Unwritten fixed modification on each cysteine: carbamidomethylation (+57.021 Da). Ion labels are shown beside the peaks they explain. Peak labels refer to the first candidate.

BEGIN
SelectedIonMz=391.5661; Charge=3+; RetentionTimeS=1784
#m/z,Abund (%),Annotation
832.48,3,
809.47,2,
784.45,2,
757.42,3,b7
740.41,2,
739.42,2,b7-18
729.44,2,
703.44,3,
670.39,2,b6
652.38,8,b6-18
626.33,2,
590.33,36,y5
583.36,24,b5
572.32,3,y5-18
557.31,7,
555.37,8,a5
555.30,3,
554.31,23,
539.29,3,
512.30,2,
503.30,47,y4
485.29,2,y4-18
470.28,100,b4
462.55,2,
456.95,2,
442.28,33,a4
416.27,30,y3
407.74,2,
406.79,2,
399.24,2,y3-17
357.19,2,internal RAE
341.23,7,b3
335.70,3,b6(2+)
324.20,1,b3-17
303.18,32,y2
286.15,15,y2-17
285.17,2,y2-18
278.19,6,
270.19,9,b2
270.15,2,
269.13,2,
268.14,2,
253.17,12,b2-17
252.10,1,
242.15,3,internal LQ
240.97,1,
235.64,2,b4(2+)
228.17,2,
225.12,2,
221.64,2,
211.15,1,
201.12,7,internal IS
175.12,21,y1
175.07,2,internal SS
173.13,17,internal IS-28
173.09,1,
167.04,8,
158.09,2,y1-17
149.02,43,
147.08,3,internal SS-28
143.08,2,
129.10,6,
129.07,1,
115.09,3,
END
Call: LRAEISSLQR (confident)
PTMs: none; Matched intensity: 75%; From protein: Thioredoxin domain-containing protein 11 (TXNDC11, Q6PKC3); Location: 837-846; Organism: Homo sapiens

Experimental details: The sample was prepared from Homo sapiens. The enzyme used for digestion was trypsin. Peptide fragmentation: HCD.